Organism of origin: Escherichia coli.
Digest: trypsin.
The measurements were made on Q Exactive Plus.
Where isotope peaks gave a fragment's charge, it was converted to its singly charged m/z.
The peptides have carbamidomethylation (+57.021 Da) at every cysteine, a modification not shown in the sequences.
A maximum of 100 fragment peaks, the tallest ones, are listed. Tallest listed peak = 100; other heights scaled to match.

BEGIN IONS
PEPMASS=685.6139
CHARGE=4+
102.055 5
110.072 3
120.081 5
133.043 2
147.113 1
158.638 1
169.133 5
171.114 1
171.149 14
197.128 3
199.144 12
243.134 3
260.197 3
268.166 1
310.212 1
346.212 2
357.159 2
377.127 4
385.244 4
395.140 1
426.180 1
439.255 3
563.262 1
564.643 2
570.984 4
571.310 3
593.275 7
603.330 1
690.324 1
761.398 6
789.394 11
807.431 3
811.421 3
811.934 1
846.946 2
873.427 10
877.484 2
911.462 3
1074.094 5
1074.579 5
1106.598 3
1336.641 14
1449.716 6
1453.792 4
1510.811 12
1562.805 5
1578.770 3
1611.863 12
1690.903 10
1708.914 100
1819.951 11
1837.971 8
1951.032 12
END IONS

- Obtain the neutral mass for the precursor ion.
  Neutral mass: 2738.426 Da; formula: (m/z − 1.00728) × 4.

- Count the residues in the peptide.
  Length: 24 residues.

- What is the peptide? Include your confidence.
  VVFSCPVLEPTGPLHTQFGYHIIK
Confidence: firm, 99%
Other contenders: none found

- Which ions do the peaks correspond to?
  102.055: E immonium
110.072: H immonium
120.081: F immonium
133.043: C(cam) immonium
147.113: y(1)
169.133: internal PV-CO
171.149: a(2)
197.128: internal PV
199.144: b(2)
243.134: internal LE
260.197: y(2)
268.166: internal GPL
310.212: internal PVL
346.212: b(3)
357.159: internal CPV
377.127: internal FSC-H2O
395.140: internal FSC
439.255: internal PVLE
593.275: b(5)
690.324: b(6)
761.398: a(7)
789.394: b(7)
877.484: y(7)
1074.094: y(19)^2+
1106.598: y(9)
1453.792: y(12)
1510.811: y(13)
1611.863: y(14)
1690.903: y(15)-H2O
1708.914: y(15)
1819.951: y(16)-H2O
1837.971: y(16)
1951.032: y(17)

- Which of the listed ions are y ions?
  y1, y2, y7, y9, y12, y13, y14, y15, y16, y17 and y19.

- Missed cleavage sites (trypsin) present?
  Zero missed sites.

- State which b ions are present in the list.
  b2, b3, b5, b6 and b7.